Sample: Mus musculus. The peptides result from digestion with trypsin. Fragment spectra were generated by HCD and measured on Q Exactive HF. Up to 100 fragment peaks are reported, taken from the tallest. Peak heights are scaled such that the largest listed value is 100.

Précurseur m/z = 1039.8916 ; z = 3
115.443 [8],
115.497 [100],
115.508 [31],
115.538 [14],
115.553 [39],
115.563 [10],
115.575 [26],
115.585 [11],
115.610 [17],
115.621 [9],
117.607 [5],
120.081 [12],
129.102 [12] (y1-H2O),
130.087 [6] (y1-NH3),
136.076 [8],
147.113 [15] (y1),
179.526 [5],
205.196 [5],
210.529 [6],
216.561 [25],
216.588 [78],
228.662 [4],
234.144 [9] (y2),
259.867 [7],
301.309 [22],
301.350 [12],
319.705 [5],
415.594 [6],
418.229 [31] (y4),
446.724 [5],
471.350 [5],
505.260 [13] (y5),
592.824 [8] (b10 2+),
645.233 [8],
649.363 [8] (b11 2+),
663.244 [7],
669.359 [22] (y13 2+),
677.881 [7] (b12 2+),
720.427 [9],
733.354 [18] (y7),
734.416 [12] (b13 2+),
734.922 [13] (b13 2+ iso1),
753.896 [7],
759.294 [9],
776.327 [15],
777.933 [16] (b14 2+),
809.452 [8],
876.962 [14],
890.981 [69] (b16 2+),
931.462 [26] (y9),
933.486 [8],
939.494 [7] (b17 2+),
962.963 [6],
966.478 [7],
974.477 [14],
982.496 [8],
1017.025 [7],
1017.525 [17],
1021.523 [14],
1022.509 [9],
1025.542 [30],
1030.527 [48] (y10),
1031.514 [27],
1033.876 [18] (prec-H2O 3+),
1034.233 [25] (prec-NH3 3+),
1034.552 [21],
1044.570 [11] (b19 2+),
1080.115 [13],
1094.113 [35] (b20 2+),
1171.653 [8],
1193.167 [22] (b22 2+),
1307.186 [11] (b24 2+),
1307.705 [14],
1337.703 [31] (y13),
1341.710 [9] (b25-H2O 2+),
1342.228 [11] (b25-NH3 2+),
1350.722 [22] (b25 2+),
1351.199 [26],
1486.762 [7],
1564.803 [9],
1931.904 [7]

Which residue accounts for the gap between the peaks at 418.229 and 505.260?
A residue mass of 87.032, that of serine (S), matches the observed gap of 87.031.

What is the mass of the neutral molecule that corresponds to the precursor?
Subtract 1.00728 from the m/z and multiply the result by 3: 3116.653 Da.

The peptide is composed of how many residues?
It contains 29 residues.

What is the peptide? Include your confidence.
RRETEALLQSIGISPEPPLVPTPMSPSSK
Confidence: 99%

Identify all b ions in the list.
b10, b11, b12, b13, b14, b16, b17, b19, b20, b22, b24 and b25.